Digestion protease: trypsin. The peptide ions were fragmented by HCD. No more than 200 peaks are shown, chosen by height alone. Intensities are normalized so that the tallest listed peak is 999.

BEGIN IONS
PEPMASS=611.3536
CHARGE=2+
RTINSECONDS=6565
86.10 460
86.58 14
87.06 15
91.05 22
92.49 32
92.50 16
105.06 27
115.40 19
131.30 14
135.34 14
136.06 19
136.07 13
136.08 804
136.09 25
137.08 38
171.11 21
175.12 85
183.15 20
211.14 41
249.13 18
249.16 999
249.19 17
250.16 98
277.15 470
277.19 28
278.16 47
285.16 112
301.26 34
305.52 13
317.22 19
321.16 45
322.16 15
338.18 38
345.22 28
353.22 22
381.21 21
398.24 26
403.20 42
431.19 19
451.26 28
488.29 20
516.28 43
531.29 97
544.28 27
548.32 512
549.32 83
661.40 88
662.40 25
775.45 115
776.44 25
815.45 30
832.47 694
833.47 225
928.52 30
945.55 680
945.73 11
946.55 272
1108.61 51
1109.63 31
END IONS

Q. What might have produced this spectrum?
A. LYLGNLPIYR
Match probability: 99%
Could also be: none close

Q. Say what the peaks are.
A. y1 +R 175.12, y2 +Y 338.18, y3 +I 451.26, y4 +P 548.32, y5 +L 661.40, y6 +N 775.45, y7 +G 832.47, y8 +L 945.55, y9 +Y 1108.61, b2 +LY 277.15, y2-NH3 321.16, y4-NH3 531.29, y8-NH3 928.52, b5-NH3 544.28, a2 249.16, internal LG 171.11, internal LP-CO 183.15, internal LP 211.14, internal LGN 285.16, internal LGNL 398.24, imm. L/I 86.10, imm. N 87.06, imm. Y 136.08, imm. Y isotope 137.08, a2 isotope 250.16, b2 isotope 278.16, y2-NH3 isotope 322.16, y4 isotope 549.32, y5 isotope 662.40, y7 isotope 833.47, y8 isotope 946.55

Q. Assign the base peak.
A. Ion: a2. m/z: 249.16. Corresponds to the first 2 residues (LY), charge 1+, minus CO.

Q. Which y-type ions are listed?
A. y1, y2, y3, y4, y5, y6, y7, y8 and y9.